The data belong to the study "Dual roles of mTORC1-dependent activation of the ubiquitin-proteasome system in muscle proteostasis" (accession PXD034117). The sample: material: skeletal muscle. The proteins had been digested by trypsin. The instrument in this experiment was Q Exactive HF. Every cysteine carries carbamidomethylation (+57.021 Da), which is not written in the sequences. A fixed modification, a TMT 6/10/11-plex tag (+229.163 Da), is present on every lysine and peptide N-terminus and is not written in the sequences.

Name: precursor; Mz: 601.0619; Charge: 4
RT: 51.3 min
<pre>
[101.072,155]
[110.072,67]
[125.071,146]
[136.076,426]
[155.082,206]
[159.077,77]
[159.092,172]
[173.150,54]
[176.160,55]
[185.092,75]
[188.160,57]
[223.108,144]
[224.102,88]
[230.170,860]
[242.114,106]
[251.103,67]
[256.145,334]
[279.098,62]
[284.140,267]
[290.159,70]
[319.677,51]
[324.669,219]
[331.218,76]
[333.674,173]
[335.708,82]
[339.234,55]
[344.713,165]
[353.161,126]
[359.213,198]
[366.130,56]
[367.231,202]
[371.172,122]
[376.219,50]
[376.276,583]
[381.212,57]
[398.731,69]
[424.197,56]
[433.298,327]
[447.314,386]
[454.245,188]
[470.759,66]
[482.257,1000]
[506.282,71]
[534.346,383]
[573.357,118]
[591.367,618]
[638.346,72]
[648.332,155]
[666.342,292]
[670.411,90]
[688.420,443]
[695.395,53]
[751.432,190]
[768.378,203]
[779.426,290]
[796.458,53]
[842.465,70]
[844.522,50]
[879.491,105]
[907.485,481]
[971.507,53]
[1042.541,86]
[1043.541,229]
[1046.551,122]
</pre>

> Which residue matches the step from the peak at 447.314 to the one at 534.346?
The difference is 87.032, which corresponds to serine (S), residue mass 87.032.

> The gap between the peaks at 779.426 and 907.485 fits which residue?
Delta = 128.059; match: glutamine (Q) (residue mass 128.059).

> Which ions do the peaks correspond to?
376.28 y1; 447.31 y2; 534.35 y3; 591.37 y4; 688.42 y5; 344.71 y5^2; 367.23 b1; 482.26 b2; 290.16 b3^2; 666.34 b4; 333.67 b4^2; 779.43 b5; 907.49 b6; 454.25 b6^2; 573.36 y4-H2O; 670.41 y5-H2O; 335.71 y5-H2O^2; 648.33 b4-H2O; 324.67 b4-H2O^2; 381.21 b5-H2O^2; 339.23 a1; 638.35 a4; 751.43 a5; 879.49 a6; 155.08 internal PG; 159.08 internal SA; 185.09 internal PS; 223.11 internal SY-CO; 224.10 internal PGS-H2O; 242.11 internal PGS; 251.10 internal SY; 256.15 internal PW-CO; 279.10 internal YD; 284.14 internal PW; 353.16 internal PWS-H2O; 366.13 internal SYD; 371.17 internal PWS; 101.07 Imm-Q; 110.07 Imm-H; 136.08 Imm-Y; 159.09 Imm-W; 230.17 cleaved tag

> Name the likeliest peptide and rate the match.
HDPSLQPWSASYDPGSAK - 99%

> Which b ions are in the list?
b1, b2, b3, b4, b5 and b6.